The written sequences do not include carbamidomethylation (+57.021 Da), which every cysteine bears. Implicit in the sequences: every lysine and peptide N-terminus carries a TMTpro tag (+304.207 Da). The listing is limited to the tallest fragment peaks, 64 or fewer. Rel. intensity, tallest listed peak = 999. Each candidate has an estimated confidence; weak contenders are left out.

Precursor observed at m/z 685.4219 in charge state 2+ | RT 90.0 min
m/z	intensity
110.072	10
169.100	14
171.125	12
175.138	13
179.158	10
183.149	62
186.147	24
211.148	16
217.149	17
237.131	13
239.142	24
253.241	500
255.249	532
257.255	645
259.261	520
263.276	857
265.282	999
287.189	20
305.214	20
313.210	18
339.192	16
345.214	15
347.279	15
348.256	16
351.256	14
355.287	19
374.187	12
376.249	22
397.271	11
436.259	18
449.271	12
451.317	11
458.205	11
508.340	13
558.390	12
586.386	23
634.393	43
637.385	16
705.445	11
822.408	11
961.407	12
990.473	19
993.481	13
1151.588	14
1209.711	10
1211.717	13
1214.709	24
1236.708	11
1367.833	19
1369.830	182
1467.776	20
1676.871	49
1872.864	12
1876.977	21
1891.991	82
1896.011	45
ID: MVVVEGK [90%]
Molecular formula: C49[13C]14H110N10[15N]4O16S
Monoisotopic mass: 1368.8296 Da
Mass error: -0.3 ppm
Bonds covered: 5 of 6
Measured neutral mass: 1368.829 Da
Order not shown by the fragments: none
Ions assigned: cleaved tag = 305.214, b1 = 436.259, y1 = 451.317, y2 = 508.340, b3 = 634.393, y3 = 637.385, p = 1369.830

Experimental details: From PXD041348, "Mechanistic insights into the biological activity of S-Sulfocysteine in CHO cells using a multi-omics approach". The sample comes from Cricetulus griseus. Conditions of this sample: run type: fraction series; strain: CHO-K1 GS; material: cells; extract: tryptic peptides, high pH reversed-phase fraction; fraction: fraction 3. Digestion was done with trypsin. Run on timsTOF Pro.